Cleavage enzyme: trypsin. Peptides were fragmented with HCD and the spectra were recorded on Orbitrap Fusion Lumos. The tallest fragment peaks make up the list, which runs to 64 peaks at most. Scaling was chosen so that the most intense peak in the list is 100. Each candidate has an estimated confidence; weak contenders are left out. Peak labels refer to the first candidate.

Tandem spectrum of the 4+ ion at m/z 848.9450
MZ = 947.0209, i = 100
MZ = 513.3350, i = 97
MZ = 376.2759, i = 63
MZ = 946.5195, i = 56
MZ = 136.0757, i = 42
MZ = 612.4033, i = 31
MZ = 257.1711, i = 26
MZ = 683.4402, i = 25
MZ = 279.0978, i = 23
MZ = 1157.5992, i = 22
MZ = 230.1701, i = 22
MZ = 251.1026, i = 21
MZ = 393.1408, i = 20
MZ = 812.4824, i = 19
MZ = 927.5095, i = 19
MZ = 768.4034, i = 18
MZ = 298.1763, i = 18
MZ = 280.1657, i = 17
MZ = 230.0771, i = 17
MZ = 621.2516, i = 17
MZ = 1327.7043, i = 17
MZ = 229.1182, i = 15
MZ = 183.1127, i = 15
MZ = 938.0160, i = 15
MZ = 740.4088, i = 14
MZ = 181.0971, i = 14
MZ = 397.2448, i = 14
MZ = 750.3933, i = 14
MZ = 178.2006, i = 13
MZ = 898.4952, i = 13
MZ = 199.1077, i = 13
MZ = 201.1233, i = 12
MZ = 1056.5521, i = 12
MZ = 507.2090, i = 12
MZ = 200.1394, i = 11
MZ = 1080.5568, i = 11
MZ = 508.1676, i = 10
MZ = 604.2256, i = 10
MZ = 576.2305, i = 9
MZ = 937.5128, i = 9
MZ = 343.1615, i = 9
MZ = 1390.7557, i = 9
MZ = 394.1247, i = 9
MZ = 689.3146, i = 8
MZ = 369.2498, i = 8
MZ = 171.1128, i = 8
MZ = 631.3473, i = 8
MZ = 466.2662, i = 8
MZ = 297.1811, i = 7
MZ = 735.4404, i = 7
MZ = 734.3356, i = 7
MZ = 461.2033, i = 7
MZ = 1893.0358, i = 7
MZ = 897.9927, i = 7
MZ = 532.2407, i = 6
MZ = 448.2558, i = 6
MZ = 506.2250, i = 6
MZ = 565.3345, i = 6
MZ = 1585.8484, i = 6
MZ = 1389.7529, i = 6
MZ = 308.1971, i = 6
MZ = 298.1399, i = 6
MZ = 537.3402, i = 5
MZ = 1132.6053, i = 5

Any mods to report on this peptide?
Modified: yes (a TMT 6/10/11-plex tag on K29).

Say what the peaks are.
mz,ion
376.2759,y1
513.3350,y2
257.1711,y2^2
612.4033,y3
683.4402,y4
812.4824,y5
927.5095,y6
1056.5521,y7
1157.5992,y8
1327.7043,y10
897.9927,y15^2
946.5195,y16^2
631.3473,y16^3
229.1182,b2
507.2090,b4
621.2516,b5
734.3356,b6
937.5128,y16-H2O^2
604.2256,b5-NH3
201.1233,a2
171.1128,internal-IG
181.0971,internal-PT-H2O
199.1077,internal-PT
230.0771,internal-DN
251.1026,internal-DY-CO
279.0978,internal-DY
280.1657,internal-PTV-H2O
298.1763,internal-PTV
308.1971,internal-PPI
343.1615,internal-DNI
393.1408,internal-YDN
394.1247,internal-DYD
397.2448,internal-PTVV
466.2662,internal-PPIGT
506.2250,internal-YDNI
508.1676,internal-DYDN
565.3345,internal-PPIGTV
136.0757,Y immonium
230.1701,whole tag
898.4952,y15^2 M+1
938.0160,y16-H2O^2 M+1
947.0209,y16^2 M+1

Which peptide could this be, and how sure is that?
- LDYDNIPTVVFSHPPIGTVGLTEDEAVHK[TMT6plex] [confident, 99%]

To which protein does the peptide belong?
Glutathione reductase, mitochondrial (Gsr, P47791), residues 384 to 412.

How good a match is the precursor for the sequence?
Compared with the calculated m/z (848.9448), the error amounts to +0.2 ppm.